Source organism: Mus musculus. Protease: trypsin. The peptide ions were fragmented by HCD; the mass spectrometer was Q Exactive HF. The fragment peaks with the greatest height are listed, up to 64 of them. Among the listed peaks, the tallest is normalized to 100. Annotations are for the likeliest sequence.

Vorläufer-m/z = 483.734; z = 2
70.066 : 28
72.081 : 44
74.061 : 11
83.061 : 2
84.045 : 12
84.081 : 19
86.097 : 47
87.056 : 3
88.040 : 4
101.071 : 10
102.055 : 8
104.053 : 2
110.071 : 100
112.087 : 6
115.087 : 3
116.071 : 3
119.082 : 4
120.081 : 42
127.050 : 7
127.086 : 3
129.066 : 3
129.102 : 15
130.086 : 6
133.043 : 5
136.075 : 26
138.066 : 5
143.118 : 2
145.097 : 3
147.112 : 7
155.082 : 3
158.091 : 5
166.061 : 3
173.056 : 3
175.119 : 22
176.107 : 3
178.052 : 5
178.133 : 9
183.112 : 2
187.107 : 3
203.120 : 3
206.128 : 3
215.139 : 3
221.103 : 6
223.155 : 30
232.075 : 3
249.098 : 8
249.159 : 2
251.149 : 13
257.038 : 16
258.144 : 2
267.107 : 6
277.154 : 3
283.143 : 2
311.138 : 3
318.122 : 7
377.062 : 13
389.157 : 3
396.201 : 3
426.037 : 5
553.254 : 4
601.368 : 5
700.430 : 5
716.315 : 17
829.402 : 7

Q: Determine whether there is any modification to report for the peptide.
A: Yes, this peptide has carbamidomethylation on C6.

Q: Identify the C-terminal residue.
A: Arginine (R)

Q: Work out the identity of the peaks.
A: 175.119 [y1+ +R]; 553.254 [y4+ +FAC[+57.0215]]; 716.315 [y5+ +Y]; 829.402 [y6+ +L]; 251.149 [b2+ +HL]; 158.091 [y1-NH3+]; 318.122 [y2-NH3+]; 389.157 [y3-NH3+]; 396.201 [b3-H2O+]; 223.155 [a2+]; 232.075 [AC[+57.0215] internal]; 249.159 [LY-CO internal]; 277.154 [LY internal]; 283.143 [YF-CO internal]; 311.138 [YF internal]; 86.097 [immonium L/I]; 110.071 [immonium H]; 112.087 [immonium R-NH3]; 120.081 [immonium F]; 133.043 [immonium C(cam)]; 136.075 [immonium Y]

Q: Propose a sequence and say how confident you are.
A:
1) HLYFAC[+57.0215]R [98%]

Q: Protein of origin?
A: Golgi apparatus protein 1 (Glg1, Q61543), residues 307 to 313.